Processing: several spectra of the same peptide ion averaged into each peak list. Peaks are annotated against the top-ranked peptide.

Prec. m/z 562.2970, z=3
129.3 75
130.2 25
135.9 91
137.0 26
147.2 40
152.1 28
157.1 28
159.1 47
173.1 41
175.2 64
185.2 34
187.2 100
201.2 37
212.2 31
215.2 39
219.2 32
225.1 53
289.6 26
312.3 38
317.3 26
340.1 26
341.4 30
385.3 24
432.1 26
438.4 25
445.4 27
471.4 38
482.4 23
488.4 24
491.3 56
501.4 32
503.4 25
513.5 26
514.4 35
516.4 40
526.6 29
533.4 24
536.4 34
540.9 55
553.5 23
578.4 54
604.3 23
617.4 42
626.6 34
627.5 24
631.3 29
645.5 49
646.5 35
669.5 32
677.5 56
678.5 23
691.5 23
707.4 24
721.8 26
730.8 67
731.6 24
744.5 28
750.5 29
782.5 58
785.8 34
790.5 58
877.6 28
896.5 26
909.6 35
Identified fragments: y1+ 175.2; y2+ 312.3; y4+ 578.4; y5+ 677.5; y6+ 790.5; y13+++ 533.4; b2+ 225.1; b3+ 340.1; b6+ 669.5; b7+ 782.5; y5+ 13C 678.5
Match: SHDITDLILVHEHR
Certainty: very strong
Modifications: none
Monoisotopic mass: 1683.8693 Da
Matched intensity: 21%
Cleavages seen: 10 of 13
Residues whose order the peaks leave open: I4-D6, H11-E12

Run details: Source organism: Zea mays. The fragments were produced by HCD. Fragment tolerance: 0.5 m/z.